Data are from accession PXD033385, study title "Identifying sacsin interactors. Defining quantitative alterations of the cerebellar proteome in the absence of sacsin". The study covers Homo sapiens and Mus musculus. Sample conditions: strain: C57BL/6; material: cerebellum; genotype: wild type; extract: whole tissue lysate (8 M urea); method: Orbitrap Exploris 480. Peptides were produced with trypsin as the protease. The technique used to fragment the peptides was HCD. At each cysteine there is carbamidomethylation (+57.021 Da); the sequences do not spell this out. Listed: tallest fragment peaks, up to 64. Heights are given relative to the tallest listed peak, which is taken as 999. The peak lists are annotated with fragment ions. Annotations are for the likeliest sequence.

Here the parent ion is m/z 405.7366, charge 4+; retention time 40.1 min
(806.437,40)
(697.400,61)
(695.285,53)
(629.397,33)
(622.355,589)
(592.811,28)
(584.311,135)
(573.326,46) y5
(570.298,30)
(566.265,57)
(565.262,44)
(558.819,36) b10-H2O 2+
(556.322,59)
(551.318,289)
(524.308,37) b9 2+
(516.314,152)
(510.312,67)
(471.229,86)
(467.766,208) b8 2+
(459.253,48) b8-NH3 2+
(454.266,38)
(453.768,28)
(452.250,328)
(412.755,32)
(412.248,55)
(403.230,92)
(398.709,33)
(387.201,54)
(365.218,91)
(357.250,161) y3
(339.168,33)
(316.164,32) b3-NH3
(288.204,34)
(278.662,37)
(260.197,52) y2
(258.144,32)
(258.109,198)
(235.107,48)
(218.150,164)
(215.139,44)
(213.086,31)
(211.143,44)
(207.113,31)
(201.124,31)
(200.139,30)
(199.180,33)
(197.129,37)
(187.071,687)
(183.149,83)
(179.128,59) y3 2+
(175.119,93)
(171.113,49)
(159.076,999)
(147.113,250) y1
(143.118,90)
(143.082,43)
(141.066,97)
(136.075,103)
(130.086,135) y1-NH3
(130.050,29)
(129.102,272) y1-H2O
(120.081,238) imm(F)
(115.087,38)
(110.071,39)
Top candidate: KGFLFRGQISEPLK
Assignment confidence: 0.90
PTMs: none; Monoisotopic mass: 1618.9195 Da; Precursor error: -1.4 ppm; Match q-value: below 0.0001; From protein: Hexokinase-1 (Hk1, P17710); Protein positions: 820-833; Taxon: Mus musculus